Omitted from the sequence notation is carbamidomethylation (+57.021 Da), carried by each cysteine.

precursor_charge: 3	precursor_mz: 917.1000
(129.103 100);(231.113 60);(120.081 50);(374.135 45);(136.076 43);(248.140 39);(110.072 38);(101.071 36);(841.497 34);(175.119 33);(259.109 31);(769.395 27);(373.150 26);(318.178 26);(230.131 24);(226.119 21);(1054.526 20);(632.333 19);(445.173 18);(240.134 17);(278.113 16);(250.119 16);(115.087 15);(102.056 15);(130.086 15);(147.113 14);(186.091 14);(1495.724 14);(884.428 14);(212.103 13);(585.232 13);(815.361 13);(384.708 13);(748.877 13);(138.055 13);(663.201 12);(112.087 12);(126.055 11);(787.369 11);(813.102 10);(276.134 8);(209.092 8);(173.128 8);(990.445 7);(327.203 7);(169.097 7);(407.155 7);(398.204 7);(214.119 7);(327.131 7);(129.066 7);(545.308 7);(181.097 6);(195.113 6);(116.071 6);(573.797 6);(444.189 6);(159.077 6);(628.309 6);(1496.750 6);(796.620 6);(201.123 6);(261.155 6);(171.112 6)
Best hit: QFDAGTVNYEQPTKDGIDHSNIGNK isolated at M+1 (prob. 90%)
PTMs: none | Explained intensity: 66% | Bond coverage: 10 of 24 | Source protein: RNA-binding protein 5 (RBM5, P52756) | Position in protein: 725-749 | Observed mass: 2748.278 Da (M+1 peak) | Order taken from the database: Q1-F2, D3-Q11, P12-D15, G16-I17, N21-I22
Labelled peaks:
129.103  y1-H2O
120.081  immonium F
374.135  b3-NH3
136.076  immonium Y
248.140  a2
110.072  immonium H
101.071  a1
259.109  b2-NH3
769.395  y7
373.150  b3-H2O
318.178  y3
226.119  QP internal
1054.526  y10
632.333  y6
445.173  b4-NH3
278.113  NY internal
250.119  NY-CO internal
102.056  immonium E
130.086  y1-NH3
147.113  y1
1495.724  y14
884.428  y8
815.361  b8-H2O
276.134  b2
173.128  TV-CO internal
990.445  b18 2+
327.203  PTK internal
407.155  NYE internal
214.119  VN internal
129.066  AG internal
545.308  y5
444.189  b4-H2O
159.077  GT internal
201.123  TV internal
261.155  y2
171.112  GI internal

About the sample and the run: The origin of the sample is Homo sapiens. Experimental condition: material: peripheral blood mononuclear cells; treatment: untreated control; extract: nuclear proteins; method: Q Exactive LC-MS/MS. Proteolysis was carried out with trypsin. Acquired with HCD fragmentation.